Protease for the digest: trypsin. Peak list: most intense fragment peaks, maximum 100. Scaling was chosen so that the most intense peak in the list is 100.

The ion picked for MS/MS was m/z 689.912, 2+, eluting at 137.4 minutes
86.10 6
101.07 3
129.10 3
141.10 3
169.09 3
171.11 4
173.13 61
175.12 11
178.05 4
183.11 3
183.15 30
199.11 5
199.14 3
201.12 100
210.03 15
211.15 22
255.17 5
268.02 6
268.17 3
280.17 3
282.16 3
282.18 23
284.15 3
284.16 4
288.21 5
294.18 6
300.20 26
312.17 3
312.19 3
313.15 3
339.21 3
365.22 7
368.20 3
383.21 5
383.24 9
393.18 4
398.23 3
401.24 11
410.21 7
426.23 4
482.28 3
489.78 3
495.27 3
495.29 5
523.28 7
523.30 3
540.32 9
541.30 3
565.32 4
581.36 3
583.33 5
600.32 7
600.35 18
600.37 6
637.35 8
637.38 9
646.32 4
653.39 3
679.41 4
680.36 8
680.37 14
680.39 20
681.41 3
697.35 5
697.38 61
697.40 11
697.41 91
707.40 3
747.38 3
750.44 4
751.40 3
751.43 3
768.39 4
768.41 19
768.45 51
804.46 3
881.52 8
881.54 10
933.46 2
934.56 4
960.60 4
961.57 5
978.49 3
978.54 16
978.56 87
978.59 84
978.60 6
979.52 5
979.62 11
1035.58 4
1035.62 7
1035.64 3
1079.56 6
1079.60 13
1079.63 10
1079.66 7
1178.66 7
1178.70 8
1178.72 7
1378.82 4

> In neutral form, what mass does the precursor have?
The calculation (m/z − 1.00728) × 2 returns 1377.809 Da.

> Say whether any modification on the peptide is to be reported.
No, there is none to report.

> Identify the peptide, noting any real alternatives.
TVVTPIAPPTNLR
Est. probability: 99%

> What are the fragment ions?
201.12: b2, 978.56: y9, 173.13: a2, 768.45: y7, 183.15: int PI-CO, 300.20: b3, 282.18: b3-H2O, 211.15: int PI, 600.35: y5, 680.37: y6-NH3, 175.12: y1, 697.40: y6, 401.24: b4, 1079.63: y10, 540.32: y10++, 383.24: b4-H2O, 881.52: y8, 1178.70: y11, 523.28: int PPTNL, 410.21: int PPTN, 294.18: int TPI-H2O, 86.10: immonium L/I, 583.33: y5-NH3, 288.21: y2, 961.57: y9-NH3, 199.11: int TP, 679.41: y6-H2O, 426.23: int PTNL, 171.11: int TP-CO, 1378.82: prec, 750.44: y7-H2O, 681.41: prec-NH3++, 751.40: y7-NH3, 312.19: int TPI, 183.11: b2-H2O, 489.78: y9++, 313.15: int PTN, 199.14: int VV

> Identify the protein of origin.
Fibronectin (LOC121393057, A0A1L8EWN9), residues 1170 to 1182.